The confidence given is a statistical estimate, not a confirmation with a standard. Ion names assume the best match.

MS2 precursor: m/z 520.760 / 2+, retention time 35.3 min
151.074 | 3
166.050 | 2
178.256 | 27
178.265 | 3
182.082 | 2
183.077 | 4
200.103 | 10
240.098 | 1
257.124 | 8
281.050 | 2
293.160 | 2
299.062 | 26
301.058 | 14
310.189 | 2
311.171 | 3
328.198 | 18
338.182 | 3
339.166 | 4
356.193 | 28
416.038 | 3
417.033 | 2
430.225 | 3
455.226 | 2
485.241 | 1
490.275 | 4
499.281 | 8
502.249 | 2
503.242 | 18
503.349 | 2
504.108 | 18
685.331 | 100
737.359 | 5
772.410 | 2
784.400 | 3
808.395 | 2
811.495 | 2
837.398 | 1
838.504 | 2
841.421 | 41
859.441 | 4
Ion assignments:
182.082,y1
685.331,y5
784.400,y6
841.421,y7
485.241,y8²⁺
200.103,b2
257.124,b3
356.193,b4
772.410,b7
859.441,b8
430.225,b8²⁺
183.077,b2-NH3
240.098,b3-NH3
338.182,b4-H2O
339.166,b4-NH3
328.198,a4
Sequence: AQGVPRYSY, very strong
PTMs: none; Share of listed intensity explained: 60%; Measured neutral mass: 1039.505 Da; Order taken from the database: P5-Y7

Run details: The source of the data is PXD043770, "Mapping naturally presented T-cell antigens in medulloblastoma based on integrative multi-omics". Sample organism: Homo sapiens. Recorded for this sample: material: brain tumor tissue; clinical group: medulloblastoma; extract: HLA class I immunoprecipitation (W6/32). No protease step here; the peptides were measured undigested. Run on Orbitrap Fusion Lumos, fragmented with CID.